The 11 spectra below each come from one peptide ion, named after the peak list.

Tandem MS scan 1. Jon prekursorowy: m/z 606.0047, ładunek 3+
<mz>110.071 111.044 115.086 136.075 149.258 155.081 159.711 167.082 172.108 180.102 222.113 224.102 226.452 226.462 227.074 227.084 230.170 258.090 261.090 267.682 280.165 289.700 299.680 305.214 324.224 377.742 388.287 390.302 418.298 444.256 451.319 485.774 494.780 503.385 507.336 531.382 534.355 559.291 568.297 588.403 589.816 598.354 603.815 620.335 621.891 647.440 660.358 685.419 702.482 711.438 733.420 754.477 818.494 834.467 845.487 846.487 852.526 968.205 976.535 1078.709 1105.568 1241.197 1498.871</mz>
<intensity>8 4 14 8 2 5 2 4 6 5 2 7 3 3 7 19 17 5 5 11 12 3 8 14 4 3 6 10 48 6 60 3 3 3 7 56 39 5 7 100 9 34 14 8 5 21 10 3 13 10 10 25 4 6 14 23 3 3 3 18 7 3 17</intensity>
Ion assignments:
155.08  int(GP)
258.09  int(PC[Carbamidomethyl])
261.09  int(ME)
267.68  y2-CH4SO^2
299.68  y2^2
305.21  intact tag
390.30  a1
418.30  b1
451.32  y1
503.39  a2
531.38  b2
534.36  y2-CH4SO
588.40  b3
598.35  y2
647.44  y3-CH4SO
711.44  y3
845.49  b5
976.54  b6
1105.57  b7
Candidates, best first:
- [TMTpro]-LLGPC[Carbamidomethyl]MEIM[Oxidation]K[TMTpro] (99%)
Mods: a TMTpro tag on the N-terminus, carbamidomethylation on C5, oxidation on M9 and a TMTpro tag on K10; Protein match: cAMP-dependent protein kinase type II-beta regulatory subunit (Prkar2b, P12369); Position in protein: 382-391; Order taken from the database: P4-C5

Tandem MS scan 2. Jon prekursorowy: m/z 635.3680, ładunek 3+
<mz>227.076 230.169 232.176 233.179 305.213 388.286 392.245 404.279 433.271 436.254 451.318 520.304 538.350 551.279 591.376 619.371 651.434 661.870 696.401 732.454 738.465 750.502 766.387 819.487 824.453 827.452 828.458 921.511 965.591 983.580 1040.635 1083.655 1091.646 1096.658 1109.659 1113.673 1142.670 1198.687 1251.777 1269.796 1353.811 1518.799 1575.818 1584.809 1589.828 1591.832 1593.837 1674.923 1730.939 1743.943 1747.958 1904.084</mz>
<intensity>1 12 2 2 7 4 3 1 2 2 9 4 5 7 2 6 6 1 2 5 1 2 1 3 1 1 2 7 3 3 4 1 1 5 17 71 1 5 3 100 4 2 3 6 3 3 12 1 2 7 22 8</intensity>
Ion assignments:
305.21  intact tag
436.25  b1
451.32  y1
551.28  b2
661.87  b6^2
696.40  y3
824.45  y4
921.51  y5
983.58  b3
1353.81  y6
1904.08  precursor
Candidates, best first:
- [TMTpro]-MDK[TMTpro]PQNMK[TMTpro] (90%)
Mods: a TMTpro tag on the N-terminus, a TMTpro tag on K3 and a TMTpro tag on K8; Protein match: Calcium-dependent secretion activator 1 (Cadps, Q62717); Position in protein: 514-521; Order taken from the database: none

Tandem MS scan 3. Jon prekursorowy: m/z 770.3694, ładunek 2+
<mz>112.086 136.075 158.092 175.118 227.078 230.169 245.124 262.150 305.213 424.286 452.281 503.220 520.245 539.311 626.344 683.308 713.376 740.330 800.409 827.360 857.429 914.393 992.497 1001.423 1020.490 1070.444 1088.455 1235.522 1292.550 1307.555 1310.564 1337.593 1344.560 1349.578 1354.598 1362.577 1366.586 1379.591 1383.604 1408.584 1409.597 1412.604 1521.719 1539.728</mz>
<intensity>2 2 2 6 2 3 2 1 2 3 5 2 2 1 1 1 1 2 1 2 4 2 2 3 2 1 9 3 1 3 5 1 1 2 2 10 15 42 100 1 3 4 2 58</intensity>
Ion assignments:
112.09  imm. R-NH3
136.08  imm. Y
158.09  y1-NH3
175.12  y1
245.12  y2-NH3
262.15  y2
305.21  intact tag
424.29  a1
452.28  b1
503.22  y6-NH3
520.25  y6
539.31  b2
626.34  b3
683.31  y7
713.38  b4
740.33  y8
800.41  b5
827.36  y9
857.43  b6
914.39  y10
992.50  a7
1001.42  y11
1020.49  b7
1070.44  y12-H2O
1088.46  y12
1539.73  precursor
Candidates, best first:
- [TMTpro]-FSSSSGYGGGSSR (99%)
Mods: a TMTpro tag on the N-terminus; Protein match: Keratin, type I cytoskeletal 9 (KRT9, P35527); Position in protein: 47-59; Order taken from the database: G8-S11

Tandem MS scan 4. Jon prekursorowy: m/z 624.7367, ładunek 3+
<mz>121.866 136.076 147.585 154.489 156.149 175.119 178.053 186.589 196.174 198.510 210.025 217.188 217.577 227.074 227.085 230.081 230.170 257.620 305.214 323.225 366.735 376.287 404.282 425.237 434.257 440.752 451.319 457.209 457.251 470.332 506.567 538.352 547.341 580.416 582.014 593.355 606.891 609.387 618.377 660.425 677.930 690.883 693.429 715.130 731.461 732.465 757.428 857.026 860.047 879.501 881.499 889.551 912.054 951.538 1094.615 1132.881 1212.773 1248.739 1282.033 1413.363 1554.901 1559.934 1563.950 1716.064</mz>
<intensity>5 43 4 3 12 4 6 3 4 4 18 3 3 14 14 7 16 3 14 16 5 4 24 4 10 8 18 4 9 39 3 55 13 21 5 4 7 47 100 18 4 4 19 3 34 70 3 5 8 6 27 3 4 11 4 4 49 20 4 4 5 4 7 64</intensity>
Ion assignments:
175.12  y1
305.21  intact tag
434.26  b1
457.25  y4
547.34  b2
606.89  y8^2
660.43  b3
889.55  y5
1212.77  y8
Candidates, best first:
- [TMTpro]-ELLPIIK[TMTpro]PQGR (90%)
Mods: a TMTpro tag on the N-terminus and a TMTpro tag on K7; Order taken from the database: P4-I6, P8-G10

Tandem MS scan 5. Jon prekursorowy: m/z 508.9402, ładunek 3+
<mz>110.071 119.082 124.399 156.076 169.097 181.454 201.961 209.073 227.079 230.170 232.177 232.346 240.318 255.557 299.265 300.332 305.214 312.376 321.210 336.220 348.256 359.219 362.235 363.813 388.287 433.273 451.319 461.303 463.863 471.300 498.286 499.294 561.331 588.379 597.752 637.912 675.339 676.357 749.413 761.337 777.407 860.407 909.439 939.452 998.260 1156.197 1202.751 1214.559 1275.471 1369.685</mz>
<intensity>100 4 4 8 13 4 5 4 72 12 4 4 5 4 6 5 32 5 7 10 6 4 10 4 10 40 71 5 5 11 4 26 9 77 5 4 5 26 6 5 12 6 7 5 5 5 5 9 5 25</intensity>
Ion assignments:
110.07  imm. H
305.21  intact tag
433.27  b1
451.32  y1
561.33  b2
588.38  y2
676.36  b3
749.41  a4
777.41  b4
Candidates, best first:
- [TMTpro]-QQDTC[Carbamidomethyl]HK[TMTpro] (99%)
Mods: a TMTpro tag on the N-terminus, carbamidomethylation on C5 and a TMTpro tag on K7; Protein match: Microtubule-actin cross-linking factor 1 (Macf1, D3ZHV2); Position in protein: 1548-1554; Order taken from the database: none

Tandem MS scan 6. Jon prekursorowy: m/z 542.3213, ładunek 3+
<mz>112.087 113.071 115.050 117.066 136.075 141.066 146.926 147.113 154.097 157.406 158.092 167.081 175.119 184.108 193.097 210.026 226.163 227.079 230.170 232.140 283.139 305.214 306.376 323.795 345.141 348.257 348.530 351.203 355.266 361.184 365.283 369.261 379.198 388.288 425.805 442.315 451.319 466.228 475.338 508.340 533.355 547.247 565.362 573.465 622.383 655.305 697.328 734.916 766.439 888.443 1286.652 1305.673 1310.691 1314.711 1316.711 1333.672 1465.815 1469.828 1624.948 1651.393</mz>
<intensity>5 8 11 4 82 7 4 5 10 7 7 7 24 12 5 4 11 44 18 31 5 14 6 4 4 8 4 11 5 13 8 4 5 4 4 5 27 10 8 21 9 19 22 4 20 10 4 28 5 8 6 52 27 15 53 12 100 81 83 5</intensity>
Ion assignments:
112.09  imm. R-NH3
158.09  y1-NH3
175.12  y1
232.14  y2
305.21  intact tag
361.18  y3
369.26  b1^2
425.81  b2^2
475.34  b3^2
547.25  y5
888.44  y8
1624.95  precursor
Candidates, best first:
- [TMTpro]-K[TMTpro]LVEGEEGR (90%)
Mods: a TMTpro tag on the N-terminus and a TMTpro tag on K1; Order taken from the database: G5-E6

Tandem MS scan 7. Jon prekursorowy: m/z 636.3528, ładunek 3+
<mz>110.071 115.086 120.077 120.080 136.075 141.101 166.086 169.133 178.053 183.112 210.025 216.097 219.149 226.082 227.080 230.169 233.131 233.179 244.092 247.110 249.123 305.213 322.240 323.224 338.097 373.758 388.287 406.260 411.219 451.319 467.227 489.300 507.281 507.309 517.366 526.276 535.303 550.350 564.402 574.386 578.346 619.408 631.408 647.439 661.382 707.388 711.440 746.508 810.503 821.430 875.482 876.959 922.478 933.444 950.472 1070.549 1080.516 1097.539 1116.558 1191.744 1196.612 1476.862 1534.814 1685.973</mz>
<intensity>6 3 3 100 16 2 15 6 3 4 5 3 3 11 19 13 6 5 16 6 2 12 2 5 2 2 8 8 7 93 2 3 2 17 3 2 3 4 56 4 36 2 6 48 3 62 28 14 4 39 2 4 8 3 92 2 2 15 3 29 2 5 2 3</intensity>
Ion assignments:
120.08  imm. F
216.10  int(EN-CO)
226.08  int(EN-H2O)
244.09  int(EN)
247.11  int(VM[Oxidation])
305.21  intact tag
406.26  b1
451.32  y1
489.30  b2-H2O
507.31  b2
535.30  y6-NH3^2
550.35  a3
564.40  y2
578.35  b3
647.44  y3-CH4SO
707.39  b4
711.44  y3
746.51  y4-CH4SO
810.50  y4
821.43  b5
922.48  a6
933.44  b6-NH3
950.47  b6
1080.52  b7-NH3
1097.54  b7
1196.61  b8
Candidates, best first:
- [TMTpro]-TTAENEFVM[Oxidation]LK[TMTpro] (99%)
Mods: a TMTpro tag on the N-terminus, oxidation on M9 and a TMTpro tag on K11; Order taken from the database: none

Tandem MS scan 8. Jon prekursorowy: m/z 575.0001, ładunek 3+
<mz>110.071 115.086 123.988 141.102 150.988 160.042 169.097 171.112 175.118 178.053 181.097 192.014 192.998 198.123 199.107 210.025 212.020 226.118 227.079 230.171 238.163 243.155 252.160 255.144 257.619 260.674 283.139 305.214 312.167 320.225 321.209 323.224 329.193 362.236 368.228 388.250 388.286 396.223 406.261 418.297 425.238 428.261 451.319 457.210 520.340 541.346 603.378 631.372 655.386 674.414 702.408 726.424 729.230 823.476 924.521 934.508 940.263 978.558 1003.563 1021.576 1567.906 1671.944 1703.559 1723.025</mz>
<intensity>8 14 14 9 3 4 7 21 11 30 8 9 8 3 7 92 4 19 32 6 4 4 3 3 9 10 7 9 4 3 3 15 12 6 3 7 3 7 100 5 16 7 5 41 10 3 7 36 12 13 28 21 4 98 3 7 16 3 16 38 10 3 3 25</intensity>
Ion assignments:
141.10  int(AP-CO)
169.10  int(AP)
171.11  int(PT-CO)
175.12  y1
181.10  int(PT-H2O)
198.12  int(PQ-CO)
199.11  int(PT)
226.12  int(PQ)
255.14  y2-NH3
283.14  int(PAN)
305.21  intact tag
312.17  y3-NH3
329.19  y3
396.22  int(PANL)
406.26  b1
428.26  y4
541.35  y5
603.38  a3
631.37  b3
655.39  y6
674.41  a4
702.41  b4
726.42  y7
823.48  y8
924.52  y9
1003.56  y10-H2O
1021.58  y10
Candidates, best first:
- [TMTpro]-TPQAPTPANLVGPR (99%)
Mods: a TMTpro tag on the N-terminus; Order taken from the database: P2-Q3, G12-P13

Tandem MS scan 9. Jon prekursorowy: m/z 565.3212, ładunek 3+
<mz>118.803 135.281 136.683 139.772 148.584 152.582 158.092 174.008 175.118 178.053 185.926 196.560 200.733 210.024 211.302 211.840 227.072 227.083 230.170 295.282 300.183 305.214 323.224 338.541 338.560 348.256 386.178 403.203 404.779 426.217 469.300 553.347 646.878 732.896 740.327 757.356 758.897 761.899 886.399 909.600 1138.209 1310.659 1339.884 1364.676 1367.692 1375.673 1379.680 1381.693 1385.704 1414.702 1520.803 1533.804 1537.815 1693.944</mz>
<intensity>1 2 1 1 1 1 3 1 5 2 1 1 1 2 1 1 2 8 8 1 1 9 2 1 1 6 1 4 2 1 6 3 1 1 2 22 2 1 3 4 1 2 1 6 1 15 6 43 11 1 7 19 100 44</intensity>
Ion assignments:
158.09  y1-NH3
175.12  y1
305.21  intact tag
348.26  a1
386.18  y4-NH3
403.20  y4
404.78  b2^2
469.30  b3^2
553.35  b5^2
740.33  y8-NH3
757.36  y8
886.40  y9
909.60  a3
1693.94  precursor
Candidates, best first:
- [TMTpro]-AK[TMTpro]EPAGENGGR (99%)
Mods: a TMTpro tag on the N-terminus and a TMTpro tag on K2; Protein match: NADPH--cytochrome P450 reductase (Por, P00388); Position in protein: 496-506; Order taken from the database: A1-K2, P4-A5, G6-E7, N8-G10

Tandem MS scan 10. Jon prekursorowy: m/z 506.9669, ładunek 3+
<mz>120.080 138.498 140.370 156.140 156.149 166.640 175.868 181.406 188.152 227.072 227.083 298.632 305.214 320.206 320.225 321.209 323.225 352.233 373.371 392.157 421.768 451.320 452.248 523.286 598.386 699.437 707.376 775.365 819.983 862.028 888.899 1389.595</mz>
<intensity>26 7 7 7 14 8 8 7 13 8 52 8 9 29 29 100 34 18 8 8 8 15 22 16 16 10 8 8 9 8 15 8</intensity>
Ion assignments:
120.08  imm. F
305.21  intact tag
451.32  y1
452.25  b1
523.29  b2
598.39  y2
699.44  y3
707.38  b4
Candidates, best first:
- [TMTpro]-M[Oxidation]APSLTFK[TMTpro] (99%)
Mods: a TMTpro tag on the N-terminus, oxidation on M1 and a TMTpro tag on K8; Protein match: Neurofibromin (Nf1, P97526); Position in protein: 462-469; Order taken from the database: P3-S4

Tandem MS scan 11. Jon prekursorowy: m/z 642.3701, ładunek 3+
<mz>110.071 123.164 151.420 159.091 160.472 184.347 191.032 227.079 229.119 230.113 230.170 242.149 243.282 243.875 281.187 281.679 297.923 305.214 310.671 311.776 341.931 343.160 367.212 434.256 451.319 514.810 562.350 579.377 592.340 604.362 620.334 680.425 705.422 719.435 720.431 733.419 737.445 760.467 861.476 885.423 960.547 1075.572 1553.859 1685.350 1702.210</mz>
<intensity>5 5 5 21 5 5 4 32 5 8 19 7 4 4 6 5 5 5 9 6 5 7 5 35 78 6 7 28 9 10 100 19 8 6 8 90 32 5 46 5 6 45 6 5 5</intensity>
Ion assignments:
159.09  imm. W
229.12  int(DL)
230.11  int(TQ)
242.15  int(LQ)
281.68  y2-NH3^2
305.21  intact tag
343.16  int(QVD)
434.26  b1
451.32  y1
562.35  y2-NH3
579.38  y2
592.34  a2
620.33  b2
680.43  y3
705.42  a3
719.44  y4-H2O
733.42  b3
737.45  y4
861.48  b4
960.55  b5
1075.57  b6
Candidates, best first:
- [TMTpro]-EWLQVDLGTQK[TMTpro] (99%)
Mods: a TMTpro tag on the N-terminus and a TMTpro tag on K11; Protein match: Lactadherin (Mfge8, P70490); Position in protein: 329-339; Order taken from the database: none

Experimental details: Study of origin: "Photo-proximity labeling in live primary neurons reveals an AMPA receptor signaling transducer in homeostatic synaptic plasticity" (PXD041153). Derived from Rattus norvegicus. The digest was prepared with trypsin. The peptides were measured on Orbitrap Exploris 480. Note that fragments of known charge are reported as if singly charged.